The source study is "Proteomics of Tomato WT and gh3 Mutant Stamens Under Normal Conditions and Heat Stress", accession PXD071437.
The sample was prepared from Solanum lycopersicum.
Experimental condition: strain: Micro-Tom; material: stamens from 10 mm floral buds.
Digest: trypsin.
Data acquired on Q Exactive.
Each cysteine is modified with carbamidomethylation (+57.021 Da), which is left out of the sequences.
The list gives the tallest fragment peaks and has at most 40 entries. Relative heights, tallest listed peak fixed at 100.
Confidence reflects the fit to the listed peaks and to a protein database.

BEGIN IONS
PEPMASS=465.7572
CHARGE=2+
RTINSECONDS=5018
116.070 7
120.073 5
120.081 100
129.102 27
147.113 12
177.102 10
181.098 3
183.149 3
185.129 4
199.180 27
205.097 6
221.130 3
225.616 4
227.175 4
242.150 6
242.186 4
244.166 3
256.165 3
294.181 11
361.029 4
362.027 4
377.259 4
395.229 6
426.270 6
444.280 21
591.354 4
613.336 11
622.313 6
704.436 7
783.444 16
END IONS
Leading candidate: FGIAFTFK (99%)
Elemental formula: C48H67N9O10 | Precursor mass error: -1.3 ppm | Intensity explained: 63% | From protein: xanthine dehydrogenase (LOC101252457, A0A3Q7IYX7) | Location: 1039-1046 | Protein's organism: Solanum lycopersicum
Fragment matches: immonium F at 120.08; y1-H2O at 129.10; y1 at 147.11; a2 at 177.10; int IA at 185.13; b2 at 205.10; int GIA at 242.15; y2 at 294.18; y3 at 395.23; y5 at 613.34; y7 at 783.44